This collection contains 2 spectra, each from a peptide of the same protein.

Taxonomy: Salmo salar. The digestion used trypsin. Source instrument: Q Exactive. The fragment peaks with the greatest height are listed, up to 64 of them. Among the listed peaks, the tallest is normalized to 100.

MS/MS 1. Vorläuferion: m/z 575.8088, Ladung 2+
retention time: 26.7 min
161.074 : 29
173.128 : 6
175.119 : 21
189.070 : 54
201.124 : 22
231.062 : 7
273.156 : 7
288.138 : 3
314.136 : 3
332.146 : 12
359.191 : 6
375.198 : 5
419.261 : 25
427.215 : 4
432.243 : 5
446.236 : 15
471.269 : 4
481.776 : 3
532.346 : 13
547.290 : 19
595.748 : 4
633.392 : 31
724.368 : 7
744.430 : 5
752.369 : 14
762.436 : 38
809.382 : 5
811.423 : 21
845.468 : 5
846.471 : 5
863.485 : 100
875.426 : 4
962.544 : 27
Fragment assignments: 161.074 is a2, 173.128 is int VT-CO, 189.070 is b2, 201.124 is int VT, 273.156 is int SGK, 288.138 is b3, 314.136 is int TET-H2O, 332.146 is int TET, 359.191 is int TISG, 419.261 is y4, 432.243 is y8++, 481.776 is y9++, 532.346 is y5, 547.290 is y10++, 633.392 is y6, 744.430 is y7-H2O, 762.436 is y7, 845.468 is y8-H2O, 846.471 is y8-NH3, 863.485 is y8, 962.544 is y9
Rank 1: GMVTETISGKK, 0.99

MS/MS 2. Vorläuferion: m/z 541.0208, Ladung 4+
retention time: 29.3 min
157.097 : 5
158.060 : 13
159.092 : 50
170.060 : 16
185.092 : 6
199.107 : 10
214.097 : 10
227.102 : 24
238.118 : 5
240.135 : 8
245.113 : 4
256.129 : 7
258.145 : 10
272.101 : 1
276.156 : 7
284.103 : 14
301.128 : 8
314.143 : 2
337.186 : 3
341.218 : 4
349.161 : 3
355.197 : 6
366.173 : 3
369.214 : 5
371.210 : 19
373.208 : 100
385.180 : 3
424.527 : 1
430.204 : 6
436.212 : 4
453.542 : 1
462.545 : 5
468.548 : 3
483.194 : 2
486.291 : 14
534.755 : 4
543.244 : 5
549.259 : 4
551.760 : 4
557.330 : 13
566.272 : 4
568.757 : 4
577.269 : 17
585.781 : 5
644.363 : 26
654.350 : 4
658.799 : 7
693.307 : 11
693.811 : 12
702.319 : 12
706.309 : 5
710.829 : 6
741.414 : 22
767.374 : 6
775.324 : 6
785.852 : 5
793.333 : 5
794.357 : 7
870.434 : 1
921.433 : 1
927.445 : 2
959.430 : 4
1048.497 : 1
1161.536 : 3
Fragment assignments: 157.097 is int SP-CO, 159.092 is Imm-W, 185.092 is int SP, 199.107 is int PE-CO, 227.102 is int PE, 238.118 is int PSA-H2O, 256.129 is int PSA, 258.145 is y2-H2O, 276.156 is y2, 284.103 is b2-NH3, 301.128 is b2, 349.161 is int PHN, 355.197 is y3-H2O, 369.214 is int PSAL, 371.210 is y7++, 373.208 is y3, 483.194 is b4-NH3, 486.291 is y4, 543.244 is int PHNHG, 557.330 is y5, 577.269 is b10-NH3++, 585.781 is b10++, 644.363 is y6, 658.799 is b11-NH3++, 702.319 is b12-NH3++, 706.309 is int PHNHGY, 710.829 is b12++, 741.414 is y7, 767.374 is y14++, 794.357 is b14-NH3++
Rank 1: WNAQKPHNHGYSPSALPEK, 0.99

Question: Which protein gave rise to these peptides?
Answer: Plasminogen (plg, A0A1S3S8H0).

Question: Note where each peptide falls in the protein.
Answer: WNAQKPHNHGYSPSALPEK (208-226), GMVTETISGKK (379-389).

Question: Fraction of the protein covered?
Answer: 30 out of 805 residues (4%).